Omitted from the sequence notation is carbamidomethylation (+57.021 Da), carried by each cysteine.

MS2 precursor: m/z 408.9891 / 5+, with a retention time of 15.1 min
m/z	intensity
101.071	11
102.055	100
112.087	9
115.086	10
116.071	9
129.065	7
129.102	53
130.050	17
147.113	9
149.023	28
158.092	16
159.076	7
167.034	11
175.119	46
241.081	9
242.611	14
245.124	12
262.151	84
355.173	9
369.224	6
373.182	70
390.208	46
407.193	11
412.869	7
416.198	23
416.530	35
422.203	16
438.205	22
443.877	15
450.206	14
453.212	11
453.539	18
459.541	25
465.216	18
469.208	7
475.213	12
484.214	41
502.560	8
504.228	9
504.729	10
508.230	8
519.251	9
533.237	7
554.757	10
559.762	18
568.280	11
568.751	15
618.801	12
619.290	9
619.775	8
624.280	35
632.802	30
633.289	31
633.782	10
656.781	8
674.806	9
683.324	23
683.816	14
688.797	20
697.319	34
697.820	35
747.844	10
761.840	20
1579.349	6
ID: KADRESRYEEEEEQSR, fairly confident
Modified residues: none; Chemical formula: C81H129N27O35; Theoretical neutral mass: 2039.9144 Da; Intensity explained: 49%; Backbone bonds with an ion: 7 of 15; Species: Homo sapiens; Neutral mass: 2039.909 Da; Order not shown by the fragments: K1-E9
Annotation:
101.071	11	Q immonium
102.055	100	E immonium
112.087	9	R-NH3 immonium
115.086	10	unknown
116.071	9	unknown
129.065	7	unknown
129.102	53	unknown
130.050	17	unknown
147.113	9	unknown
149.023	28	unknown
158.092	16	y1-NH3
159.076	7	unknown
167.034	11	unknown
175.119	46	y1
241.081	9	unknown
242.611	14	unknown
245.124	12	y2-NH3
262.151	84	y2
355.173	9	unknown
369.224	6	unknown
373.182	70	y3-NH3
390.208	46	y3
407.193	11	unknown
412.869	7	unknown
416.198	23	unknown
416.530	35	unknown
422.203	16	b10 3+
438.205	22	unknown
443.877	15	unknown
450.206	14	unknown
453.212	11	unknown
453.539	18	unknown
459.541	25	unknown
465.216	18	b11 3+
469.208	7	unknown
475.213	12	unknown
484.214	41	unknown
502.560	8	unknown
504.228	9	unknown
504.729	10	unknown
508.230	8	b12 3+
519.251	9	y4
533.237	7	unknown
554.757	10	unknown
559.762	18	b9-NH3 2+
568.280	11	b9 2+
568.751	15	unknown
618.801	12	unknown
619.290	9	unknown
619.775	8	unknown
624.280	35	b10-NH3 2+
632.802	30	b10 2+
633.289	31	unknown
633.782	10	unknown
656.781	8	unknown
674.806	9	unknown
683.324	23	unknown
683.816	14	unknown
688.797	20	unknown
697.319	34	b11 2+
697.820	35	b11 2+ isotope
747.844	10	unknown
761.840	20	b12 2+
1579.349	6	unknown

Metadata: The sample is from Homo sapiens. The digest was prepared with trypsin. Instrument: Orbitrap Exploris 240, HCD.